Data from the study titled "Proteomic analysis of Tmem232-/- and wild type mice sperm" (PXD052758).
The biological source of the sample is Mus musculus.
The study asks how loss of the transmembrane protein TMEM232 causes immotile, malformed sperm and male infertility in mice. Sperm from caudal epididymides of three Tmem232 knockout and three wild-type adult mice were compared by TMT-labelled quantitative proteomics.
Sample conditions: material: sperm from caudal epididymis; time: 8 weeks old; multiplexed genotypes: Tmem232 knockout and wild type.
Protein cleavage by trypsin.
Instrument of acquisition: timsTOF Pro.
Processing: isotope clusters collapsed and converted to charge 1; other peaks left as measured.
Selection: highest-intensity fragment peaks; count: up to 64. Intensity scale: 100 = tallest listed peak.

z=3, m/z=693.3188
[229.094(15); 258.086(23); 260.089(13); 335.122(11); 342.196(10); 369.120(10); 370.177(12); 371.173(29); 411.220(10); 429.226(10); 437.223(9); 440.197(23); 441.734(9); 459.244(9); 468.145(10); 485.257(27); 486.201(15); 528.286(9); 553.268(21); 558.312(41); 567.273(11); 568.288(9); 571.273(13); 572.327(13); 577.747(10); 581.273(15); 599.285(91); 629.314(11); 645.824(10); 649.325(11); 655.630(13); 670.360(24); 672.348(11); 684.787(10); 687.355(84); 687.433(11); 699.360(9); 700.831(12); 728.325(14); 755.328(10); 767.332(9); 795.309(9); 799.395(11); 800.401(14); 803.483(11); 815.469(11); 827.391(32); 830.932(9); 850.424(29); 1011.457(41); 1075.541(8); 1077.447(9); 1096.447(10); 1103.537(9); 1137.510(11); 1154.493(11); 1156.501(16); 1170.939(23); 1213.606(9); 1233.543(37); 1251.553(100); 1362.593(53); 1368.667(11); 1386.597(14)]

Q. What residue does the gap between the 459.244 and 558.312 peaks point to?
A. A residue mass of 99.068, that of valine (V), matches the observed gap of 99.068.

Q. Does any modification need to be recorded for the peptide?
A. Yes. Present: carbamidomethylation on C2 and carbamidomethylation on C11.

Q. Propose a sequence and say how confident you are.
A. PC[+57.0215]LLDVEPGSC[+57.0215]YEVHFR
Conf.: 98%

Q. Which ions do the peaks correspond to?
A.
459.244 y3
558.312 y4
687.355 y5
850.424 y6
1154.493 y9
577.747 y9++
1251.553 y10
258.086 b2
371.173 b3
599.285 b5
827.391 b7
1233.543 y10-H2O
1362.593 y11-H2O
581.273 b5-H2O
799.395 a7

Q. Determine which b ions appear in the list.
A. b2, b3, b5 and b7.